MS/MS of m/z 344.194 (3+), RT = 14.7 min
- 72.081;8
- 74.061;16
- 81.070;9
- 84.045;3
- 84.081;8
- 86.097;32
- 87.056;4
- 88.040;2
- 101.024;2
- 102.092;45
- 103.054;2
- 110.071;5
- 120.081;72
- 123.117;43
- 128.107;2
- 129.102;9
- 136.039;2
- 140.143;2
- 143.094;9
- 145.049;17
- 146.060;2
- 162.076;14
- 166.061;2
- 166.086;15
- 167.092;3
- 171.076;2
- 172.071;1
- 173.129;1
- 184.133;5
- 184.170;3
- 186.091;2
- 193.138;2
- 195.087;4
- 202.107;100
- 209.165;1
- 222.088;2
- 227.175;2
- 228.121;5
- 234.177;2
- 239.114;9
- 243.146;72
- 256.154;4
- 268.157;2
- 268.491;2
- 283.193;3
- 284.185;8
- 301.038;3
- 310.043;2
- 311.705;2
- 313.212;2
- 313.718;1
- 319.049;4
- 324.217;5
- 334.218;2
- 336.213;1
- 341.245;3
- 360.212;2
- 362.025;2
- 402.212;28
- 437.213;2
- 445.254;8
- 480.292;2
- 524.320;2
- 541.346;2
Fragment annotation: 166.086 y1, 239.114 b2, 480.292 b4, 74.061 a1, 84.081 imm K-NH3, 86.097 imm L/I, 87.056 imm N, 110.071 imm H, 120.081 imm F, 167.092 y1 iso1
Suggested sequence: THKILGNTF (80%)
Neutral mass: 1029.560 Da

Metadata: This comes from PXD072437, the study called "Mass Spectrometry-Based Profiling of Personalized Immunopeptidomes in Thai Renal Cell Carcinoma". The sample is from Homo sapiens. Immunopeptidomes of renal cell carcinoma tumours from 13 patients were profiled to find tumour-specific HLA class I ligands and neoantigens. Patient exome sequencing gave personalised protein databases. Peptides were identified by database search and de novo sequencing, and each tumour's peptides were fractionated and run as a fraction series. Experimental condition: material: kidney tumour tissue; clinical group: renal cell carcinoma; extract: HLA class I immunopeptides (W6/32 immunoprecipitation); fraction: 2. The samples were not digested with a protease. What were the spectra measured on? Q Exactive HF.